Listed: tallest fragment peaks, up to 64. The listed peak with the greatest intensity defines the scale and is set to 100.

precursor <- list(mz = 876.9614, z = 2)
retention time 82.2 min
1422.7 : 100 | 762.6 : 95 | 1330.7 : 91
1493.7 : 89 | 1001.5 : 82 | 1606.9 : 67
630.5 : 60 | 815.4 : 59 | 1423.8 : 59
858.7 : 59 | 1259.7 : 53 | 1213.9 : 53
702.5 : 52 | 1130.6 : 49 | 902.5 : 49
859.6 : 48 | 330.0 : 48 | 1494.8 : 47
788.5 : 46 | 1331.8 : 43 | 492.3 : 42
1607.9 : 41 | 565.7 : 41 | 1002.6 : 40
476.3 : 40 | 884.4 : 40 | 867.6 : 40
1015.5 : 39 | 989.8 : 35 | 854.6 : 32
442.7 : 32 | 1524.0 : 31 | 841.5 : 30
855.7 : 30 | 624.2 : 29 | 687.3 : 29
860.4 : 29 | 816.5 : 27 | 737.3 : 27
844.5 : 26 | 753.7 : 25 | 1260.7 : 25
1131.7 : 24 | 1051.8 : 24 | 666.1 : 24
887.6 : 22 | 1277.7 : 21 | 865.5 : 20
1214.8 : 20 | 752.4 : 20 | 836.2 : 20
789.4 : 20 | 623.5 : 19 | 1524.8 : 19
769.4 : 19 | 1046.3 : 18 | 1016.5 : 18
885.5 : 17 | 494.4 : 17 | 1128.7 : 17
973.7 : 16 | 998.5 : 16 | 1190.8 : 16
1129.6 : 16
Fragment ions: 1330.7 b11, 1493.7 b12, 1001.5 b8, 1606.9 b13, 630.5 b10++ or y11-H2O++, 815.4 b6, 1259.7 b10, 702.5 b5, 1130.6 b9, 902.5 b7, 1494.8 b12 isotope, 1331.8 b11 isotope, 1607.9 b13 isotope, 1002.6 b8 isotope, 476.3 b3, 884.4 b7-H2O, 816.5 b6 isotope, 1260.7 b10 isotope, 1131.7 b9 isotope, 1051.8 y9, 666.1 b11++, 1277.7 y11, 752.4 y6, 623.5 y5, 494.4 y4
Sequence: (+57.02)-RVYPELSVEEAYIK, 0.55

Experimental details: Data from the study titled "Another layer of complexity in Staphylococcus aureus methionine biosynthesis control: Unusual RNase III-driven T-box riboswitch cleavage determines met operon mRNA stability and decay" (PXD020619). Sample organism: Staphylococcus aureus subsp. aureus str. Newman. Sample details: strain: Newman; material: cells; medium: chemically defined medium without methionine; treatment: methionine addition after methionine deprivation; dose: 10 mM methionine; time: 60 min after methionine addition; method: Orbitrap Elite, label-free. Proteins were subjected to digestion with trypsin. Precursor fragmentation: CID. Fragments were measured at unit resolution, so match them within 0.5 m/z.